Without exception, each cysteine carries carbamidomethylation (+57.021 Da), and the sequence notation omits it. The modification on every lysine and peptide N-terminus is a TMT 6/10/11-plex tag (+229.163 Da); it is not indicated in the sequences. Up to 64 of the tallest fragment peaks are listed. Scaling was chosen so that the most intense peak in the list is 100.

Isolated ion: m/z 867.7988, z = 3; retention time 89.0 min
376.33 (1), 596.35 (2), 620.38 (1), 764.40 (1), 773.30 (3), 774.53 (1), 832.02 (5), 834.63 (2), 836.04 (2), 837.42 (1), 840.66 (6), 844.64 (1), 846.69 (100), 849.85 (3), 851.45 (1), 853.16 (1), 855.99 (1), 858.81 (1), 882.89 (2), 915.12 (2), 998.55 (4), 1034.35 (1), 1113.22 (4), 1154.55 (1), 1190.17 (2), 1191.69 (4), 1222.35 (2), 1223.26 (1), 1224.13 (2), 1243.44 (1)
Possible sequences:
1. M[Oxidation]ASAPASYGSTTTKPMGLLSR 90%
PTMs: oxidation on M1
Chemical formula: C106[13C]8H191N27[15N]2O35S2
Calculated mass: 2600.3708 Da
Bond coverage: 3 of 20
Protein: Sec1 family domain-containing protein 1 (SCFD1, Q8WVM8)
Position in protein: 502-522
Observed mass: 2600.375 Da
What each peak is: y20++ = 1113.22, y17++ = 998.55, y7 = 773.30

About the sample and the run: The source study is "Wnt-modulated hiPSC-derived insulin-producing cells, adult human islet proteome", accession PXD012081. Taxon: Homo sapiens. Recorded for this sample: run type: fraction series; material: hiPSC-derived pancreatic endocrine cells and adult pancreatic islets (mixed in TMT pool); extract: basic pH reversed-phase peptide fraction. Digested with trypsin. Spectra from Orbitrap Fusion, fragmentation method CID. The fragment scans are low resolution (about ±0.5 m/z).